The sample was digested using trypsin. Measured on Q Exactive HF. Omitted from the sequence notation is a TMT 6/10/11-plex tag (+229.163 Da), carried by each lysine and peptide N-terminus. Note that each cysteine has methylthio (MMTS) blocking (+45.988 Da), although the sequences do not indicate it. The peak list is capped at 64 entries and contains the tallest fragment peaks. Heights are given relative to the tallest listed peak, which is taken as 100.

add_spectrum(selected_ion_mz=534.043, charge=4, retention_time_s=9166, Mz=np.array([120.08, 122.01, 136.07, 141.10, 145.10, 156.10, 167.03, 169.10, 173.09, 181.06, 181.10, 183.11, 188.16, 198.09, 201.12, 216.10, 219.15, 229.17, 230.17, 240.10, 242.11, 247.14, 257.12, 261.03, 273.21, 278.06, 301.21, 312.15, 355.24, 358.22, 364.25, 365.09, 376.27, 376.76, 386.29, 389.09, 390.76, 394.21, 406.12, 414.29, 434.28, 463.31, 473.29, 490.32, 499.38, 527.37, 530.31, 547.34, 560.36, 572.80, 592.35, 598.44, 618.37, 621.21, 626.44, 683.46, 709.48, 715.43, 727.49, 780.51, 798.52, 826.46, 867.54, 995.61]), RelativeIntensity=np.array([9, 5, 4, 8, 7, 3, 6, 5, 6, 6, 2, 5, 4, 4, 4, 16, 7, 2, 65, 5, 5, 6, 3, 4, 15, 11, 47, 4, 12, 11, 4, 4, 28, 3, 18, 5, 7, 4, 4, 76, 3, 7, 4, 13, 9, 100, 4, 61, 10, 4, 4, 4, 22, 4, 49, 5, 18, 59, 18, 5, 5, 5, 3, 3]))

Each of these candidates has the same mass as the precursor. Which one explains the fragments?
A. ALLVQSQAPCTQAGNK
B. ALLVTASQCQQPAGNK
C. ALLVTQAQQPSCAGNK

B; ALLVTASQCQQPAGNK. Counting the matched b and y ions gives 8 for A, 12 for B and 9 for C.

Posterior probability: 0.99
Fragment assignments:
int. PA-CO: 141.10
int. TA-CO: 145.10
int. PA: 169.10
int. TA: 173.09
int. VT-H2O: 183.11
int. SQ-H2O: 198.09
int. VT: 201.12
int. SQ: 216.10
cleaved tag: 230.17
int. QQ: 257.12
a1: 273.21
int. QC: 278.06
b1: 301.21
y5++: 358.22
int. SQC: 365.09
y1: 376.27
a2: 386.29
int. QCQ: 406.12
b2: 414.29
y2-NH3: 473.29
y2: 490.32
a3: 499.38
b3: 527.37
y3-NH3: 530.31
y3: 547.34
a4: 598.44
y4: 618.37
b4: 626.44
b5-H2O: 709.48
y5: 715.43
b5: 727.49
b6-H2O: 780.51
b6: 798.52
y6-NH3: 826.46
b7-H2O: 867.54
b8-H2O: 995.61